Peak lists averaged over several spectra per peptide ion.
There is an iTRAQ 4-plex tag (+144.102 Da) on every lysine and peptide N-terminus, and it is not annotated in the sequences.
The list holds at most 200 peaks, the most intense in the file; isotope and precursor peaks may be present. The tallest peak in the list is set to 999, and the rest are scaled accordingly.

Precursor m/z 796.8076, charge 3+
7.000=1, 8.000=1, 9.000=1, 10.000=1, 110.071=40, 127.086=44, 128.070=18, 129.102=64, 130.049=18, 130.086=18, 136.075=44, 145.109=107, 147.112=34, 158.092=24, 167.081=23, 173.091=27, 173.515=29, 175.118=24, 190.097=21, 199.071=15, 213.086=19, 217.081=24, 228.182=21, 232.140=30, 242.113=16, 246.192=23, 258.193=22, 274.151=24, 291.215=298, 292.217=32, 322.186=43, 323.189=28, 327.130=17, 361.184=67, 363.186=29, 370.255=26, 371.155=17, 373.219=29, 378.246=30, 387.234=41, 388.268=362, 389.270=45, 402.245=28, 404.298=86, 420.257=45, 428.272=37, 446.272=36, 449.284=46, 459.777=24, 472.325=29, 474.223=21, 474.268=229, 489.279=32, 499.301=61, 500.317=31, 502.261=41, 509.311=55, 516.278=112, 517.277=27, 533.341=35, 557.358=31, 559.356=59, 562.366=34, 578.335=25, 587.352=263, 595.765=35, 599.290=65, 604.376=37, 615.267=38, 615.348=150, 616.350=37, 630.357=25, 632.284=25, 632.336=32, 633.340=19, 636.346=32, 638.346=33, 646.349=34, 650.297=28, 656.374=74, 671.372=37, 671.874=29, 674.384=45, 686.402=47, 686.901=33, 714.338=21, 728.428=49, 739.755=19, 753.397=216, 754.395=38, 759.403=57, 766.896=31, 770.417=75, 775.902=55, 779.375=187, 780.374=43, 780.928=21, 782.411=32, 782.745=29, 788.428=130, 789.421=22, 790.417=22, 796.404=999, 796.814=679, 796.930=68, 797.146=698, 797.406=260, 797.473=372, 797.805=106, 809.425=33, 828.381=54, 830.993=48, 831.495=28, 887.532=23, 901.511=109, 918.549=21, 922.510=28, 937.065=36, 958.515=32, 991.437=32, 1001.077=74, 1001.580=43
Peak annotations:
y1: 291.215
y2: 388.268
y4: 646.349
y5: 918.549
y5²⁺: 459.777
y6²⁺: 509.311
y8²⁺: 638.346
y10²⁺: 830.993
y11²⁺: 887.532
y12²⁺: 937.065
b1: 258.193
b2: 387.234
b3: 516.278
b4: 615.348
b5: 728.428
b7²⁺: 557.358
b9²⁺: 686.402
b13²⁺: 1001.077
y2-H2O: 370.255
y3-H2O: 499.301
y5-NH3: 901.511
a4: 587.352
precursor³⁺: 796.814
internal KEEV: 630.357
tag ion: 145.109
y1 isotope: 292.217
y2 isotope: 389.270
b3 isotope: 517.277
b4 isotope: 616.350
b9²⁺ isotope: 686.901
precursor³⁺ isotope: 797.146
precursor³⁺ 2nd isotope: 797.473
precursor³⁺ 3rd isotope: 797.805
y10²⁺ isotope: 831.495
b13²⁺ isotope: 1001.580
Best candidate: LEEVLLKEEVKEEPK (confidence 0.99)
Theoretical neutral mass: 2387.4010 Da | Residues the ladder does not order: L6-K7

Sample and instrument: The sample derives from Plasmodium falciparum. The experiment used HCD for fragmentation.